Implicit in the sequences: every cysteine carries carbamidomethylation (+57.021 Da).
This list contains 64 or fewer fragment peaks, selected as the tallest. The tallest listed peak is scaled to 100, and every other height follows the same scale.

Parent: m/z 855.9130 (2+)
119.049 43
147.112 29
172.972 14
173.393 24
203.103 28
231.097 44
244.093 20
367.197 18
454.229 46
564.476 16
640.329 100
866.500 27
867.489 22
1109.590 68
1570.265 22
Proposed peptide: TENEQNELISVSGYK
Certainty: 0.99
Elemental formula: C72H115N19O29
Precursor error: +0.4 ppm
Share of listed intensity explained: 73%
Bond coverage: 7 of 14
Organism: Flavobacterium johnsoniae
Neutral mass: 1709.811 Da
Peak annotations: y1 at 147.11; a2 at 203.10; b2 at 231.10; internal EN at 244.09; y3 at 367.20; y4 at 454.23; y6 at 640.33; y8 at 866.50; y10 at 1109.59

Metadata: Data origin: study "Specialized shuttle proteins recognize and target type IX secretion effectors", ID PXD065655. Organism(s): Flavobacterium johnsoniae. Cleavage enzyme: trypsin. Instrument for these spectra: Q Exactive Plus. Charge deconvolution was applied to those fragments whose charge was readable.